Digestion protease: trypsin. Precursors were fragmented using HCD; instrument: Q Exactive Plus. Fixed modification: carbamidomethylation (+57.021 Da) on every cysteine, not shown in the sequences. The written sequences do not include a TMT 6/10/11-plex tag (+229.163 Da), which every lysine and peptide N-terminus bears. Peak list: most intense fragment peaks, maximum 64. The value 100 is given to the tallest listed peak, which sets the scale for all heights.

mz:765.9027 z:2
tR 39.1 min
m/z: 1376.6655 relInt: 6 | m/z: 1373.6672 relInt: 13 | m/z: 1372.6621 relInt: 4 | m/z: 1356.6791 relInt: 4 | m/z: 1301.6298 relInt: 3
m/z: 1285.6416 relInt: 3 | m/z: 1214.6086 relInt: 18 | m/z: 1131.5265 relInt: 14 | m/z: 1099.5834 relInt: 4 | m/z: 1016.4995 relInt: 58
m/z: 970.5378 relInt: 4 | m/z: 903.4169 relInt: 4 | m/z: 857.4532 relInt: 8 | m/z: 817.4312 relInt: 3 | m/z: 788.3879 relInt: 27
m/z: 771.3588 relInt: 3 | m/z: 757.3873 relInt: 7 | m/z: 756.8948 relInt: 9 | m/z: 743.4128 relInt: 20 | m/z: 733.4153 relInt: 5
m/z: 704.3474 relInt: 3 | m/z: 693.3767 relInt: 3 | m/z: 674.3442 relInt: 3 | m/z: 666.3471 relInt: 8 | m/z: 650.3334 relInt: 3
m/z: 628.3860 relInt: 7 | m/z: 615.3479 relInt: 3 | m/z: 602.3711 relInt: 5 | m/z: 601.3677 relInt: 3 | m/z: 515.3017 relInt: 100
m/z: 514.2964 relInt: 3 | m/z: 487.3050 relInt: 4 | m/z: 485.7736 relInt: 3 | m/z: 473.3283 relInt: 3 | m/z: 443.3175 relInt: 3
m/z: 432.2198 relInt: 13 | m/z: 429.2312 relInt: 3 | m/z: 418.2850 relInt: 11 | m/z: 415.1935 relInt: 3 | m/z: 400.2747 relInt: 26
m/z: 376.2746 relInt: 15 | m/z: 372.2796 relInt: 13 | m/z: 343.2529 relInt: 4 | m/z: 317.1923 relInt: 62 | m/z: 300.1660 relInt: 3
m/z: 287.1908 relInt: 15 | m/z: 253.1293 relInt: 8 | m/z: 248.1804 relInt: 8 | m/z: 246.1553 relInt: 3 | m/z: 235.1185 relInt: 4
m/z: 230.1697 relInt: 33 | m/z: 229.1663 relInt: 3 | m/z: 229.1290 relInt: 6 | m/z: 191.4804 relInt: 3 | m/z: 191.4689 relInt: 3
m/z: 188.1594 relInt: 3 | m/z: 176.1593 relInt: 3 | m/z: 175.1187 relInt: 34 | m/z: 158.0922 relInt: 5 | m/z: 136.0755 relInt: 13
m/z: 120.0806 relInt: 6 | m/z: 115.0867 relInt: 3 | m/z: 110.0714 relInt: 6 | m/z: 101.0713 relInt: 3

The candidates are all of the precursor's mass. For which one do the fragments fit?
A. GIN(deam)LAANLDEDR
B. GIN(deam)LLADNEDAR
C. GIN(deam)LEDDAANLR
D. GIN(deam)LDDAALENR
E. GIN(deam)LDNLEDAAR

E fits best.

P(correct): 99%
Interpreted peaks:
515.3017	b_3
317.1923	y_3
1016.4995	y_9
175.1187	y_1
230.1697	cleaved tag
788.3879	y_7
400.2747	b_2
743.4128	b_5
1214.6086	b_9
287.1908	b_1
1131.5265	y_10
432.2198	y_4
372.2796	a_2
756.8948	precursor-H2O++
857.4532	b_6
757.3873	precursor-NH3++
628.3860	b_4
229.1290	y_2-NH3
158.0922	y_1-NH3
1099.5834	b_8
487.3050	a_3
1356.6791	b_11
970.5378	b_7
903.4169	y_8
1285.6416	b_10
300.1660	y_3-NH3
674.3442	y_6
415.1935	y_4-NH3
771.3588	y_7-NH3
246.1553	y_2